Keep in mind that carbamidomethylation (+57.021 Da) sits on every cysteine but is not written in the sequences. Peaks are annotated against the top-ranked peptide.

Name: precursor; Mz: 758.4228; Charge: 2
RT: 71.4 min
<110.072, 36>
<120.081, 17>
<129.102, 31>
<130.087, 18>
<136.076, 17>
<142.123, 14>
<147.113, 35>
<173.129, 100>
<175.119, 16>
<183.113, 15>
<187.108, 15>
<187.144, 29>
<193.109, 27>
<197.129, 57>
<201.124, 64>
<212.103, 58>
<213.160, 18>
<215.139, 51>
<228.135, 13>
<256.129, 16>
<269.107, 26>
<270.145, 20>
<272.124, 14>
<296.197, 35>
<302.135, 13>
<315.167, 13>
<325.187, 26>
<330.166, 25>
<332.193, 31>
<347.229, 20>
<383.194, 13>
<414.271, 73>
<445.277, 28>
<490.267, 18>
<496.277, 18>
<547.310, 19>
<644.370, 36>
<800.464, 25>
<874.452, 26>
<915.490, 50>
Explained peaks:
mz,ion
129.10,y1-18
130.09,y1-17
147.11,y1
187.11,VS internal
187.14,a2
197.13,b2-18
201.12,y2-17
215.14,b2
228.14,IN internal
272.12,N[+0.9840]GV internal
296.20,b3-18
315.17,y3-17
332.19,y3
445.28,y4
644.37,y6
800.46,y8
915.49,y9
Peptide call: LTVSSLN[+0.9840]GVAQINAK
P(correct): 99%
Next best: nothing close
Intensity explained: 46% | Bonds covered: 7 of 14 | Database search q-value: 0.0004

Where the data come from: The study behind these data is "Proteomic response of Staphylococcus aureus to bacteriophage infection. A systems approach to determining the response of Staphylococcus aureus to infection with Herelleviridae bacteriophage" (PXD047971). The sample was prepared from Staphylococcus aureus. Conditions of this sample: strain: SA191REV (sequence type 239); material: cells; medium: LB. enzyme=trypsin. What were the spectra measured on? Q Exactive HF.